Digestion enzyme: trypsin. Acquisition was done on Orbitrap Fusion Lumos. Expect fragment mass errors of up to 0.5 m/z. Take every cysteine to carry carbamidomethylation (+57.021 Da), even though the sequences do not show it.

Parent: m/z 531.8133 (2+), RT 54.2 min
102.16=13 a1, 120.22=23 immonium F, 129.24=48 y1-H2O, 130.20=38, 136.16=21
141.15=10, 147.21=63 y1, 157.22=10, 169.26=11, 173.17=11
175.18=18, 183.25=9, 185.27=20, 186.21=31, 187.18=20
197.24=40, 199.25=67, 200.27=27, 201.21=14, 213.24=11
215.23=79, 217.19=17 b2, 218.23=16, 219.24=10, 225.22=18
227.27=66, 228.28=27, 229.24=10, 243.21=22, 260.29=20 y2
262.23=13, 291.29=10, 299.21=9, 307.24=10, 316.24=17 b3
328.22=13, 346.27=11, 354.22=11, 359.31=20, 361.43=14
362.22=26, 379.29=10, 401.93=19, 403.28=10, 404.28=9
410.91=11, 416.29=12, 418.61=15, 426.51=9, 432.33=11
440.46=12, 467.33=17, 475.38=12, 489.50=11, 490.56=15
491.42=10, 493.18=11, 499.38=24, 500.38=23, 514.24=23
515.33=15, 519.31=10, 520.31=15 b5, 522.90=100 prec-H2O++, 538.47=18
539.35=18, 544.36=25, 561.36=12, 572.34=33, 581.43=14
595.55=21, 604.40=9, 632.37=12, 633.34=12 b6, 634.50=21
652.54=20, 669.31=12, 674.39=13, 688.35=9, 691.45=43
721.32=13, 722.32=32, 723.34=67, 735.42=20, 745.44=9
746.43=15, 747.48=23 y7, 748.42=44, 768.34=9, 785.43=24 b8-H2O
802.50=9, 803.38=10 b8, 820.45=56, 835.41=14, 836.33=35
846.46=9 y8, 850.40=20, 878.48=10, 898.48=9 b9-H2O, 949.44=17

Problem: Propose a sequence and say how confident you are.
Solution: ESVGFLVAIK
Conf.: 99%
Alternative assignments: none found